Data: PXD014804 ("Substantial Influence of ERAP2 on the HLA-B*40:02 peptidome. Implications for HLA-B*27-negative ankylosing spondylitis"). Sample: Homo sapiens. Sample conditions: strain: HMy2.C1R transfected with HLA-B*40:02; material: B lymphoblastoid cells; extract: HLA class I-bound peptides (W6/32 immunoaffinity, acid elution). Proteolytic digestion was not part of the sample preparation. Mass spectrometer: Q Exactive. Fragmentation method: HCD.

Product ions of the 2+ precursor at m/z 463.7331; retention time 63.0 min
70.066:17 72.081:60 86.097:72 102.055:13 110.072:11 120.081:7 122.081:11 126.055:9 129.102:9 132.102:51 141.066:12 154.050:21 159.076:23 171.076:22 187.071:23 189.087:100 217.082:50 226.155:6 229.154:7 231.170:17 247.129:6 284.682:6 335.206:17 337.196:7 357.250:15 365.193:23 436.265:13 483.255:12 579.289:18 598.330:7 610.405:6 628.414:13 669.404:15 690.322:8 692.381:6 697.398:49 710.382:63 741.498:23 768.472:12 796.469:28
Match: SEGGLHVDL
Conf.: 99%
Precursor mass error: +1.2 ppm; Explained intensity: 52%; Protein match: Eukaryotic translation initiation factor 3 subunit M (EIF3M, Q7L2H7); Residues whose order the peaks leave open: S1-E2, G3-L5, H6-V7
Peak annotations: immonium V (72.081) | immonium L/I (86.097) | immonium E (102.055) | immonium H (110.072) | y1 (132.102) | a2 (189.087) | b2 (217.082) | y2 (247.129) | int(GGLH) (365.193) | y4 (483.255) | y7 (710.382)
Apparently also in the isolation window: GELARAVVL, 2+, precursor 464.29. Ions: b2 (187.071) | y2 (231.170) | b6 (598.330) | y6 (628.414) | b7 (697.398) | y7 (741.498) | b8 (796.469)